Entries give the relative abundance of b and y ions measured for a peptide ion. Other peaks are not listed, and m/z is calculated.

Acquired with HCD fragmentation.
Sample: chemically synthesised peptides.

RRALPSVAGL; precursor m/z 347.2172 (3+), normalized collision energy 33
132.10 → 639 <y1>
157.11 → 20 <b2(2+)>
189.12 → 350 <y2>
192.63 → 30 <b3(2+)>
249.17 → 90 <b4(2+)>
297.70 → 100 <b5(2+)>
341.21 → 999 <b6(2+)>
359.23 → 10 <y4>
384.25 → 10 <b3>
390.75 → 380 <b7(2+)>
426.26 → 250 <b8(2+)>
454.77 → 110 <b9(2+)>
497.33 → 30 <b4>
594.38 → 30 <b5>
681.42 → 130 <b6>
780.48 → 90 <b7>

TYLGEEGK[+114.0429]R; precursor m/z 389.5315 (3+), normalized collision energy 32
175.12 → 300 <y1>
209.13 → 60 <y2(2+)>
265.12 → 480 <b2>
302.16 → 10 <y4(2+)>
366.69 → 100 <y5(2+)>
378.20 → 30 <b3>
395.20 → 40 <y6(2+)>
417.26 → 320 <y2>
435.22 → 20 <b4>
451.74 → 30 <y7(2+)>
474.28 → 659 <y3>
603.32 → 569 <y4>
732.36 → 629 <y5>
789.38 → 999 <y6>
902.47 → 40 <y7>

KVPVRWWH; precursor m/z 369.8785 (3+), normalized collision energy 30
156.08 → 589 <y1>
228.17 → 40 <b2>
342.16 → 40 <y2>
392.21 → 30 <y5(2+)>
440.73 → 999 <y6(2+)>
490.27 → 140 <y7(2+)>
528.24 → 10 <y3>
684.34 → 80 <y4>
783.40 → 90 <y5>
880.46 → 80 <y6>

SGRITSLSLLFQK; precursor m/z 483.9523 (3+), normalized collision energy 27
147.11 → 90 <y1>
268.17 → 80 <y4(2+)>
275.17 → 130 <y2>
301.16 → 20 <b3>
301.67 → 50 <b6(2+)>
324.71 → 70 <y5(2+)>
358.21 → 50 <b7(2+)>
368.22 → 60 <y6(2+)>
401.72 → 130 <b8(2+)>
414.25 → 40 <b4>
422.24 → 639 <y3>
424.77 → 20 <y7(2+)>
458.27 → 30 <b9(2+)>
514.81 → 10 <b10(2+)>
515.29 → 140 <b5>
535.32 → 999 <y4>
602.33 → 679 <b6>
648.41 → 460 <y5>
681.91 → 20 <y12(2+)>
715.41 → 460 <b7>
735.44 → 959 <y6>
802.44 → 410 <b8>
848.52 → 50 <y7>
915.53 → 250 <b9>
935.56 → 30 <y8>
1028.61 → 30 <b10>

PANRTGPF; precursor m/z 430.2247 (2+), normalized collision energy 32
166.09 → 40 <y1>
169.10 → 100 <b2>
263.14 → 170 <y2>
283.14 → 20 <b3>
299.16 → 30 <b6(2+)>
320.16 → 40 <y3>
347.69 → 20 <b7(2+)>
421.21 → 20 <y4>
439.24 → 30 <b4>
540.29 → 20 <b5>
577.31 → 40 <y5>
597.31 → 190 <b6>
691.35 → 500 <y6>
762.39 → 999 <y7>

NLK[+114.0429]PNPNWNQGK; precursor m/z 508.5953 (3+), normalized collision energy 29
147.11 → 220 <y1>
204.13 → 150 <y2>
228.13 → 120 <b2>
332.19 → 160 <y3>
422.21 → 999 <y7(2+)>
446.24 → 330 <y4>
470.27 → 899 <b3>
527.76 → 130 <y9(2+)>
632.32 → 799 <y5>
648.83 → 370 <y10(2+)>
681.37 → 230 <b5>
746.36 → 390 <y6>
843.41 → 789 <y7>
957.45 → 80 <y8>
1054.51 → 100 <y9>

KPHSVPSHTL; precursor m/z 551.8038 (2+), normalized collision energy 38
132.10 → 120 <y1>
226.15 → 999 <b2>
233.15 → 380 <y2>
370.21 → 200 <y3>
439.23 → 350 <y8(2+)>
549.31 → 450 <b5>
554.29 → 729 <y5>
733.40 → 310 <b7>
740.39 → 200 <y7>
877.45 → 230 <y8>

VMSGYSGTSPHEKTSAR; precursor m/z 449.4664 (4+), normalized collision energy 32
175.12 → 100 <y1>
231.12 → 140 <b2>
246.16 → 20 <y2>
309.17 → 20 <y8(3+)>
333.19 → 70 <y3>
375.17 → 20 <b4>
390.87 → 20 <y11(3+)>
414.72 → 400 <y7(2+)>
434.24 → 160 <y4>
463.25 → 739 <y8(2+)>
506.76 → 250 <y9(2+)>
538.23 → 20 <b5>
557.29 → 200 <y10(2+)>
562.33 → 230 <y5>
585.80 → 649 <y11(2+)>
629.31 → 999 <y12(2+)>
691.37 → 330 <y6>
710.84 → 130 <y13(2+)>
739.36 → 140 <y14(2+)>
782.87 → 130 <y15(2+)>
828.43 → 140 <y7>
925.48 → 270 <y8>
1012.52 → 60 <y9>
1170.59 → 20 <y11>

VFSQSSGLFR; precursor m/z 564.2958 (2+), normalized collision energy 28
175.12 → 20 <y1>
247.14 → 270 <b2>
322.19 → 30 <y2>
334.18 → 50 <b3>
397.71 → 30 <y7(2+)>
435.27 → 10 <y3>
441.23 → 50 <y8(2+)>
492.29 → 60 <y4>
514.76 → 80 <y9(2+)>
579.32 → 130 <y5>
666.36 → 360 <y6>
794.42 → 160 <y7>
881.45 → 999 <y8>
1028.52 → 110 <y9>